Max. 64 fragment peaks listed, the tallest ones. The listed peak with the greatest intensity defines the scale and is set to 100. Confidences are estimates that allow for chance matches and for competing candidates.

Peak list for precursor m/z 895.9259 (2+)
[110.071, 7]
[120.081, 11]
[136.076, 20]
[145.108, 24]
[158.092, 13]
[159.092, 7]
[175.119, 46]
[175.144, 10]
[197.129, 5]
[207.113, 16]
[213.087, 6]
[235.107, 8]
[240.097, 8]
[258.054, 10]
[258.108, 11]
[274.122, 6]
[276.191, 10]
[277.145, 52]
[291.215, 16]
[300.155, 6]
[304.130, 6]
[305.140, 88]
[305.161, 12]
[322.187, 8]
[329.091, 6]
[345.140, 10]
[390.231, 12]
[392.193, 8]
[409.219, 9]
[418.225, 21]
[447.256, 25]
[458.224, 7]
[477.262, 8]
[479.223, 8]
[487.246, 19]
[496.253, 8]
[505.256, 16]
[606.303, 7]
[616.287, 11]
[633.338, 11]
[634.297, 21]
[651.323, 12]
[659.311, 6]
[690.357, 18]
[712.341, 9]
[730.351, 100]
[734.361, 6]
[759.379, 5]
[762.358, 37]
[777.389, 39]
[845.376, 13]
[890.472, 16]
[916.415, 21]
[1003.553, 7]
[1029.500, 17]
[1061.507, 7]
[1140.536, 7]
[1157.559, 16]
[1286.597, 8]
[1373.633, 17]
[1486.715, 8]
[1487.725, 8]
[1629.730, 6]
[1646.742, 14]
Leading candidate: (itraq4)-C(cam)LSEQIADAYSSFR
Confidence: 99%
Close rivals: none close
Chemical formula: C74[13C]3H119N20[15N]O26S; Monoisotopic mass: 1789.8427 Da; Explained intensity: 76%; Backbone bonds with an ion: 13 of 13; Taxon: Mus musculus
Peak identities: y1 = 175.119 | y2 = 322.187 | y3 = 409.219 | y4 = 496.253 | y5 = 659.311 | y6 = 730.351 | y7 = 845.376 | y8 = 916.415 | y9 = 1029.500 | y10 = 1157.559 | y11 = 1286.597 | y12 = 1373.633 | y13 = 1486.715 | b1 = 305.140 | b2 = 418.225 | b3 = 505.256 | b4 = 634.297 | b5 = 762.358 | b8 = 1061.507 | y1-NH3 = 158.092 | y2-NH3 = 305.161 | y3-NH3 = 392.193 | y4-NH3 = 479.223 | y6-H2O = 712.341 | y10-NH3 = 1140.536 | b3-H2O = 487.246 | b4-H2O = 616.287 | a1 = 277.145 | a2 = 390.231 | a3 = 477.262 | a4 = 606.303 | a5 = 734.361 | int. AY-CO = 207.113 | int. AY = 235.107 | int. EQ-H2O = 240.097 | int. EQ = 258.108 | int. IAD = 300.155 | int. SEQ = 345.140 | int. LSEQ = 458.224 | immonium F = 120.081 | immonium Y = 136.076 | tag ion = 145.108 | y13 isotope = 1487.725

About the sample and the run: Source organism: Mus musculus. Conditions of this sample: material: sperm; itraq mix: Cmtm4 knockout and wild type. Digestion protease: trypsin. MS used: Q Exactive.